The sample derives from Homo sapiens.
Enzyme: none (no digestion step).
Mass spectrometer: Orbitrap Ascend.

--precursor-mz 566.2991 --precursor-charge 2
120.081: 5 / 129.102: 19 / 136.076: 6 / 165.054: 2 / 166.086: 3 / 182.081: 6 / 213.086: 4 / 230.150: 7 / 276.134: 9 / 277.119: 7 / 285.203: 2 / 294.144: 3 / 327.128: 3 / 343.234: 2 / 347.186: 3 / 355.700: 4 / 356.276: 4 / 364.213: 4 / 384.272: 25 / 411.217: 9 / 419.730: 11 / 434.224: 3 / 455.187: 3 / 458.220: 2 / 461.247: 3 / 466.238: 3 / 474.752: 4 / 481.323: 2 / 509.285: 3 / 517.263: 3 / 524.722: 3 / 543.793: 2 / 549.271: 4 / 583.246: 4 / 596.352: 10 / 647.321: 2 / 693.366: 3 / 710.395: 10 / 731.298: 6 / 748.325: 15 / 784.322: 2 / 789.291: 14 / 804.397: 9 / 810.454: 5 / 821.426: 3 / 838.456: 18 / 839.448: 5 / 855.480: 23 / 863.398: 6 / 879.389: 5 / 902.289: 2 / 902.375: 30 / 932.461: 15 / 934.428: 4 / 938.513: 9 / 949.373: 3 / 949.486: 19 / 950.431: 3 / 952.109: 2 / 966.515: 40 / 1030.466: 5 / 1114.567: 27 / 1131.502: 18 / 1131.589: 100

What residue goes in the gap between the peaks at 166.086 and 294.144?
It works out to 128.058, which fits glutamine (Q) (residue mass 128.059).

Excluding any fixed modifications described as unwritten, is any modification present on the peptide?
No modification to report.

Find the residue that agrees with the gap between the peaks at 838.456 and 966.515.
The match is glutamine (Q): gap 128.059, residue mass 128.059.

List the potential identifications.
RKVPDNQQF, very strong

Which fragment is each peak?
ion	m/z
immonium F	120.081
y1	166.086
y2-18	276.134
y2-17	277.119
b2	285.203
y2	294.144
int(PDN)	327.128
b6-17(2+)	347.186
b6(2+)	355.700
a3	356.276
b3	384.272
b7-17(2+)	411.217
b7(2+)	419.730
int(PDNQ)	455.187
b8-18(2+)	474.752
b4	481.323
int(PDNQQ)	583.246
b5	596.352
b6-17	693.366
b6	710.395
y6-17	731.298
y6	748.325
a7	810.454
b7-17	821.426
b7	838.456
a8	938.513
b8-17	949.486
b8	966.515
p	1131.589

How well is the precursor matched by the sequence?
The m/z should be 566.2989 in theory, so the error is +0.3 ppm.